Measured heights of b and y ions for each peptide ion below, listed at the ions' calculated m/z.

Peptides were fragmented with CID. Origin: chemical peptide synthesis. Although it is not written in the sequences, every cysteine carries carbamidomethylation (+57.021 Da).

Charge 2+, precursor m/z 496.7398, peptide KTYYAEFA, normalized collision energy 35
> 756.356 100 "b6+"
> 452.216 56 "b7++"
> 903.425 46 "b7+"
> 237.123 39 "y2+"
> 627.314 24 "b5+"
> 556.277 15 "b4+"
> 437.203 13 "y4+"
> 366.166 10 "y3+"
> 600.266 7 "y5+"
> 393.213 6 "b3+"
> 378.682 3 "b6++"
> 763.330 3 "y6+"
> 230.150 2 "b2+"

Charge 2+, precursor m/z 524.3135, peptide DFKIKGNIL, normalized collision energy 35
> 466.800 100 "y8++"
> 657.429 53 "y6+"
> 458.766 51 "b8++"
> 393.266 38 "y7++"
> 785.524 23 "y7+"
> 544.345 21 "y5+"
> 504.282 19 "b4+"
> 916.525 16 "b8+"
> 803.441 15 "b7+"
> 245.186 12 "y2+"
> 263.103 7 "b2+"
> 329.218 7 "y6++"
> 402.224 7 "b7++"
> 416.250 7 "y4+"
> 632.377 7 "b5+"
> 391.198 5 "b3+"
> 689.398 3 "b6+"
> 359.229 1 "y3+"

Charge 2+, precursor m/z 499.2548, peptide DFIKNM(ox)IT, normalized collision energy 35
> 439.726 100 "b7++"
> 735.407 75 "y6+"
> 622.323 66 "y5+"
> 765.360 55 "b6+"
> 263.103 54 "b2+"
> 878.444 52 "b7+"
> 383.184 33 "b6++"
> 376.187 31 "b3+"
> 233.150 6 "y2+"
> 368.207 4 "y6++"
> 441.741 4 "y7++"
> 504.282 1 "b4+"

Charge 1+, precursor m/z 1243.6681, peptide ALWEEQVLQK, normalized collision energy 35
> 856.420 100 "b7+"
> 969.504 64 "b8+"
> 757.352 32 "b6+"
> 1097.563 26 "b9+"
> 1059.547 23 "y8+"
> 615.382 18 "y5+"
> 487.324 17 "y4+"
> 744.425 17 "y6+"
> 629.293 12 "b5+"
> 873.468 11 "y7+"
> 500.250 9 "b4+"
> 388.255 3 "y3+"
> 371.208 2 "b3+"
> 1172.631 2 "y9+"

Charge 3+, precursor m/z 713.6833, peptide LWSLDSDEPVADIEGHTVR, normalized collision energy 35
> 920.440 100 "y17++"
> 820.382 21 "y15++"
> 876.924 14 "y16++"
> 762.868 12 "y14++"
> 300.171 11 "b2+"
> 597.317 5 "y11++"
> 702.346 5 "b6+"
> 661.839 4 "y12++"
> 1013.479 3 "y18++"
> 387.203 2 "b3+"
> 615.314 2 "b5+"
> 698.358 2 "y6+"
> 997.506 2 "y9+"
> 569.315 1 "y5+"
> 926.469 1 "y8+"

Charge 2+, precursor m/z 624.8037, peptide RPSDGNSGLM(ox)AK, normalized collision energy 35
> 456.220 100 "b4+"
> 793.387 64 "y8+"
> 884.422 27 "b9+"
> 516.232 18 "b10++"
> 551.751 18 "b11++"
> 1031.458 18 "b10+"
> 1102.495 18 "b11+"

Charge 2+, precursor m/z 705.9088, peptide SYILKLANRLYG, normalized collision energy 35
> 668.393 100 "b11++"
> 806.452 68 "y7+"
> 693.368 43 "y6+"
> 364.187 36 "b3+"
> 934.547 36 "y8+"
> 586.861 29 "b10++"
> 251.103 21 "b2+"
> 580.861 21 "y10++"
> 622.331 18 "y5+"
> 524.319 17 "y9++"
> 718.450 15 "b6+"
> 1047.631 14 "y9+"
> 477.271 12 "b4+"
> 530.319 12 "b9++"
> 662.393 12 "y11++"
> 605.366 11 "b5+"
> 789.487 10 "b7+"
> 508.288 9 "y4+"
> 467.777 8 "y8++"
> 903.530 5 "b8+"
> 1172.715 5 "b10+"
> 1059.631 3 "b9+"
> 239.103 2 "y2+"
> 347.188 2 "y6++"
> 352.187 2 "y3+"
> 395.247 2 "b7++"
> 452.269 2 "b8++"
> 1160.715 2 "y10+"
> 359.729 1 "b6++"

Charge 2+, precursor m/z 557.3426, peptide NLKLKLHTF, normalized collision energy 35
> 474.803 100 "b8++"
> 443.779 45 "y7++"
> 710.492 35 "b6+"
> 758.456 34 "y6+"
> 424.279 25 "b7++"
> 886.551 24 "y7+"
> 847.551 21 "b7+"
> 267.134 17 "y2+"
> 645.372 15 "y5+"
> 469.313 14 "b4+"
> 500.321 12 "y8++"
> 517.277 12 "y4+"
> 228.134 9 "b2+"
> 404.193 8 "y3+"
> 356.229 7 "b3+"
> 166.086 6 "y1+"
> 235.160 6 "b4++"
> 597.408 5 "b5+"
> 948.599 5 "b8+"
> 355.750 3 "b6++"
> 379.732 2 "y6++"
> 323.190 1 "y5++"

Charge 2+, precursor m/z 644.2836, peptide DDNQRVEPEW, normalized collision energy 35
> 857.375 100 "b7+"
> 431.193 70 "y3+"
> 1083.470 13 "b9+"
> 728.332 8 "b6+"
> 542.239 5 "b9++"
> 560.235 5 "y4+"
> 629.264 3 "b5+"
> 205.097 2 "y1+"
> 529.257 2 "y8++"
> 334.140 1 "y2+"
> 815.405 1 "y6+"
> 954.428 1 "b8+"

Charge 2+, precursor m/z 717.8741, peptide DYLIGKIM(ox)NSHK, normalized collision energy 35
> 930.483 100 "y8+"
> 660.361 69 "y11++"
> 392.182 60 "b3+"
> 690.382 55 "b6+"
> 279.098 40 "b2+"
> 745.366 31 "y6+"
> 522.287 29 "y9++"
> 1043.567 25 "y9+"
> 578.829 22 "y10++"
> 632.282 20 "y5+"
> 873.461 16 "y7+"
> 402.237 15 "b7++"
> 644.821 15 "b11++"
> 505.266 13 "b4+"
> 803.466 13 "b7+"
> 1288.635 11 "b11+"
> 485.247 9 "y4+"
> 465.745 7 "y8++"
> 562.287 7 "b5+"
> 950.502 5 "b8+"
> 1151.577 5 "b10+"
> 284.172 4 "y2+"
> 371.204 4 "y3+"
> 475.754 4 "b8++"
> 1064.544 4 "b9+"
> 1156.651 4 "y10+"
> 576.292 2 "b10++"

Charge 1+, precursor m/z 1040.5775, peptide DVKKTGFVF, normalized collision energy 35
> 875.499 100 "b8+"
> 776.430 27 "b7+"
> 925.551 25 "y8+"
> 698.387 22 "y6+"
> 826.482 12 "y7+"
> 471.293 6 "b4+"
> 572.340 6 "b5+"
> 629.362 4 "b6+"

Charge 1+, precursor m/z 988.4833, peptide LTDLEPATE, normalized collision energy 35
> 417.198 100 "y4+"
> 841.430 41 "b8+"
> 572.293 18 "b5+"
> 740.383 17 "b7+"
> 546.241 6 "y5+"
> 330.166 2 "b3+"
> 659.325 2 "y6+"
> 669.345 2 "b6+"
> 774.352 2 "y7+"